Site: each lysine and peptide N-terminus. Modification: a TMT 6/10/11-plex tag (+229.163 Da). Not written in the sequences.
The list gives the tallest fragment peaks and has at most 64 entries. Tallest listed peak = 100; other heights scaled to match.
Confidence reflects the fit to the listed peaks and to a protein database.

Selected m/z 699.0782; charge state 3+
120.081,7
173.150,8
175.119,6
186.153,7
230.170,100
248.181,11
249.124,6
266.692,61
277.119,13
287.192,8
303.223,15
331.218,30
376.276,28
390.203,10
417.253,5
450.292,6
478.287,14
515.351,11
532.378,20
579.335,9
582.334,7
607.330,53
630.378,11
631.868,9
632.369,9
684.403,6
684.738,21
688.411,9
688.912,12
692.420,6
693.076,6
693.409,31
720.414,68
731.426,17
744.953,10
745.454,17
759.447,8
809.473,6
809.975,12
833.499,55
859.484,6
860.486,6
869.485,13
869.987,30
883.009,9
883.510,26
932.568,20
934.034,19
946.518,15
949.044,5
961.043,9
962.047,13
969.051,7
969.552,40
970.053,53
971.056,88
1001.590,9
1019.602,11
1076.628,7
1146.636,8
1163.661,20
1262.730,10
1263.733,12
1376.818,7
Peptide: TFELLVSLSQTDRK [99%]
Modified residues: only the fixed ones
Monoisotopic mass: 2094.2090 Da
Precursor mass error: +1.8 ppm
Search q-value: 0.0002
Fragment annotation: 120.081 [immonium F] | 230.170 [whole tag] | 249.124 [internal FE-CO] | 266.692 [y(2)²⁺] | 277.119 [internal FE] | 303.223 [a(1)] | 331.218 [b(1)] | 376.276 [y(1)] | 390.203 [internal FEL] | 450.292 [a(2)] | 478.287 [b(2)] | 515.351 [y(2)-NH3] | 532.378 [y(2)] | 579.335 [a(3)] | 582.334 [y(8)²⁺] | 607.330 [b(3)] | 630.378 [y(3)-NH3] | 631.868 [y(9)²⁺] | 632.369 [y(9)²⁺ isotope] | 688.411 [y(10)²⁺] | 688.912 [y(10)²⁺ isotope] | 692.420 [a(4)] | 693.076 [parent-H2O³⁺] | 693.409 [parent-NH3³⁺] | 720.414 [b(4)] | 731.426 [y(4)-NH3] | 744.953 [y(11)²⁺] | 745.454 [y(11)²⁺ isotope] | 809.473 [y(12)²⁺] | 833.499 [b(5)] | 859.484 [y(5)-NH3] | 860.486 [b(13)²⁺] | 883.009 [y(13)²⁺] | 932.568 [b(6)] | 946.518 [y(6)-NH3] | 1001.590 [b(7)-H2O] | 1019.602 [b(7)] | 1076.628 [y(7)] | 1146.636 [y(8)-NH3] | 1163.661 [y(8)] | 1262.730 [y(9)] | 1263.733 [y(9) isotope]

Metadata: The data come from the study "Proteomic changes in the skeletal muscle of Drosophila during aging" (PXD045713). The sample analysed here came from Drosophila melanogaster. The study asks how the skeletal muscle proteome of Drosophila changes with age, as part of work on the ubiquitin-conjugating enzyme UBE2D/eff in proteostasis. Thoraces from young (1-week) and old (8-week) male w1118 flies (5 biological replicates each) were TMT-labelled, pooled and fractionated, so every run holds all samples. The sample: run type: fraction series; strain: w1118; material: thorax (skeletal muscle), male; mixed conditions: age 1 week and 8 weeks; fraction: 13. The protein sample was treated with trypsin for digestion. Acquisition details: instrument Orbitrap Fusion, fragmentation HCD.